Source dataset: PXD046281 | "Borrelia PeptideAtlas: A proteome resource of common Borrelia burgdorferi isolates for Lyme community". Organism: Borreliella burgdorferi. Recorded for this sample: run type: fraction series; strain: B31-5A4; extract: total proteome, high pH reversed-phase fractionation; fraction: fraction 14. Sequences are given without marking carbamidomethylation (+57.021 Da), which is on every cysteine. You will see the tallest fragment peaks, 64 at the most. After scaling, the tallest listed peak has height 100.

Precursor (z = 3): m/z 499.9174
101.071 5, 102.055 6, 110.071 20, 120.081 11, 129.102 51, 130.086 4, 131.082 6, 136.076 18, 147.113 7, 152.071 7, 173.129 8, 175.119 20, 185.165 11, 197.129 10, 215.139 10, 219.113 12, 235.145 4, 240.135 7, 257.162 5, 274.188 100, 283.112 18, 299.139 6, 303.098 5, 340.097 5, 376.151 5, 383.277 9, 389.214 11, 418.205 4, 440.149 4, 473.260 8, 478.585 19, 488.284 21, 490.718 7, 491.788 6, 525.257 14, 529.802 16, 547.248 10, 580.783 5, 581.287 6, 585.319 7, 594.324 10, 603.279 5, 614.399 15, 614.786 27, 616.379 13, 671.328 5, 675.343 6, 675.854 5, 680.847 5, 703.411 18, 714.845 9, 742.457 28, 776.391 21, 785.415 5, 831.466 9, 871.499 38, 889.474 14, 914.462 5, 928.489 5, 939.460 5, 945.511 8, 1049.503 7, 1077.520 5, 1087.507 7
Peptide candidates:
1) M(ox)YELNQSKVDVR: 0.99
Modified residues: oxidation on M1 | Calculated monoisotopic mass: 1496.7293 Da | Bond coverage: 11 of 11 | Stretches of unproven order: none
Ion assignments:
101.071 5 <immonium Q>, 102.055 6 <immonium E>, 110.071 20 <?>, 120.081 11 <?>, 129.102 51 <?>, 130.086 4 <?>, 131.082 6 <?>, 136.076 18 <immonium Y>, 147.113 7 <?>, 152.071 7 <?>, 173.129 8 <?>, 175.119 20 <y1>, 185.165 11 <?>, 197.129 10 <?>, 215.139 10 <?>, 219.113 12 <?>, 235.145 4 <?>, 240.135 7 <?>, 257.162 5 <y2-17>, 274.188 100 <y2>, 283.112 18 <a2>, 299.139 6 <?>, 303.098 5 <?>, 340.097 5 <?>, 376.151 5 <b3-64>, 383.277 9 <?>, 389.214 11 <y3>, 418.205 4 <?>, 440.149 4 <b3>, 473.260 8 <y8^2>, 478.585 19 <p-64^3>, 488.284 21 <y4>, 490.718 7 <?>, 491.788 6 <?>, 525.257 14 <?>, 529.802 16 <y9^2>, 547.248 10 <?>, 580.783 5 <?>, 581.287 6 <?>, 585.319 7 <y10-18^2>, 594.324 10 <y10^2>, 603.279 5 <b5-64>, 614.399 15 <?>, 614.786 27 <?>, 616.379 13 <y5>, 671.328 5 <?>, 675.343 6 <?>, 675.854 5 <y11^2>, 680.847 5 <?>, 703.411 18 <y6>, 714.845 9 <?>, 742.457 28 <?>, 776.391 21 <?>, 785.415 5 <?>, 831.466 9 <y7>, 871.499 38 <?>, 889.474 14 <?>, 914.462 5 <?>, 928.489 5 <y8-17>, 939.460 5 <?>, 945.511 8 <y8>, 1049.503 7 <?>, 1077.520 5 <?>, 1087.507 7 <?>